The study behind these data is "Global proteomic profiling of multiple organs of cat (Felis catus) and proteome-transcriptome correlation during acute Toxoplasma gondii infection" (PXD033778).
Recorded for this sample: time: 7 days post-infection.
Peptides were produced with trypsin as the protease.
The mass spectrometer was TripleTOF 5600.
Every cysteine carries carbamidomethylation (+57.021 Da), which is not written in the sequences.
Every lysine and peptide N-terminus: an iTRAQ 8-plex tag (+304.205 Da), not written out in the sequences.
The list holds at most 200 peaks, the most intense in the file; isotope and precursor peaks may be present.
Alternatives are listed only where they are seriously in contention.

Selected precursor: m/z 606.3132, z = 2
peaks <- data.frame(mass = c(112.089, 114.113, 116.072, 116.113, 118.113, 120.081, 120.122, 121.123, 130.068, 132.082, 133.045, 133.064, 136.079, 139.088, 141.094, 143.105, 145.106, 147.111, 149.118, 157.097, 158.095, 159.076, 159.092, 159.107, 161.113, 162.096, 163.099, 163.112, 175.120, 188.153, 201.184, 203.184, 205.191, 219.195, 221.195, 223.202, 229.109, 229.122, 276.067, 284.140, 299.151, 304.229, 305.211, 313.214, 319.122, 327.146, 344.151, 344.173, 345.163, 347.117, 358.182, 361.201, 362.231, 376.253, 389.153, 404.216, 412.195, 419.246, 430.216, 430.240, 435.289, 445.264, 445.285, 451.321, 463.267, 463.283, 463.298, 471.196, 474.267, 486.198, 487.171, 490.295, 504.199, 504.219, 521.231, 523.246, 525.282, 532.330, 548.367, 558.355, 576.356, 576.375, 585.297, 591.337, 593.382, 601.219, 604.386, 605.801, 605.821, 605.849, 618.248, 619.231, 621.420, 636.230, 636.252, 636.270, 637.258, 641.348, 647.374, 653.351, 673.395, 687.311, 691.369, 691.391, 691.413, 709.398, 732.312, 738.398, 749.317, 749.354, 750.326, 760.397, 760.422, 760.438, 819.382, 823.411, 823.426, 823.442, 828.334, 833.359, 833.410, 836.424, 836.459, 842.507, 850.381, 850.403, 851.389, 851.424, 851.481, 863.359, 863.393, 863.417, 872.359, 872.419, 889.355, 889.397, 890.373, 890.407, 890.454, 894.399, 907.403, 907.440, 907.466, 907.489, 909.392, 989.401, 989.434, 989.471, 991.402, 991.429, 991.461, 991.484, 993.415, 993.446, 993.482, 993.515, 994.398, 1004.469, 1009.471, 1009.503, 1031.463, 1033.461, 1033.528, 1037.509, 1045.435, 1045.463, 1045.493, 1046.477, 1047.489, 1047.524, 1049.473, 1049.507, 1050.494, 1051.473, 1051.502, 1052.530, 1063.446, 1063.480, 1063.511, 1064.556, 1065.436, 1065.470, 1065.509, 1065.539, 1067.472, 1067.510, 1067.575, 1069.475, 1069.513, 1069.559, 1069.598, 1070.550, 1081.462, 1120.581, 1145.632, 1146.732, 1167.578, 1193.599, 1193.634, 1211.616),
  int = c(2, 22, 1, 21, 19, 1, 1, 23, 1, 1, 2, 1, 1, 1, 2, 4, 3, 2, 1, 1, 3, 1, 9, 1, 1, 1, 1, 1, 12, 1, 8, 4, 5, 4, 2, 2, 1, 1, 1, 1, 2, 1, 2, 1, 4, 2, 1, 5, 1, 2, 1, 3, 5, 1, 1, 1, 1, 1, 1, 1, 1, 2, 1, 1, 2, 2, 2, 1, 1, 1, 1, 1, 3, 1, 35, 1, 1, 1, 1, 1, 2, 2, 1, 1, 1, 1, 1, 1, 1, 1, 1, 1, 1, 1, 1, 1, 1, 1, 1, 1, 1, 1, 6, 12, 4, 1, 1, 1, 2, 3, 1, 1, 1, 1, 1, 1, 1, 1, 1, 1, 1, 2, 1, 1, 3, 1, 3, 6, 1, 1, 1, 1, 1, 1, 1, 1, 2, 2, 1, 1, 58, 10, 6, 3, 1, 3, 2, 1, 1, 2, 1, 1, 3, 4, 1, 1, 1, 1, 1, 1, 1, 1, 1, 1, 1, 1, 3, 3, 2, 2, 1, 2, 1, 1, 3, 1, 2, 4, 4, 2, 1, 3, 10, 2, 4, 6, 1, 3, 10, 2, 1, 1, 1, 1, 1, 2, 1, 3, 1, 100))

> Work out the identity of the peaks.
175.120 = y1, 361.201 = y2, 521.231 = y3, 636.252 = y4, 749.354 = y5, 850.381 = y6, 362.231 = b1, 463.283 = b2, 576.356 = b3, 691.391 = b4, 851.424 = b5, 1037.509 = b6, 158.095 = y1-NH3, 344.173 = y2-NH3, 504.199 = y3-NH3, 618.248 = y4-H2O, 619.231 = y4-NH3, 732.312 = y5-NH3, 833.359 = y6-NH3, 445.264 = b2-H2O, 558.355 = b3-H2O, 673.395 = b4-H2O, 833.410 = b5-H2O, 435.289 = a2, 548.367 = a3, 823.426 = a5, 1009.503 = a6, 1211.616 = precursor, 133.045 = immonium C(cam), 159.092 = immonium W, 305.211 = whole tag, 114.113 = tag reporter, 116.113 = tag reporter, 118.113 = tag reporter, 120.122 = tag reporter

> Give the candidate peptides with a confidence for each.
GTLDCWR
How sure: 90%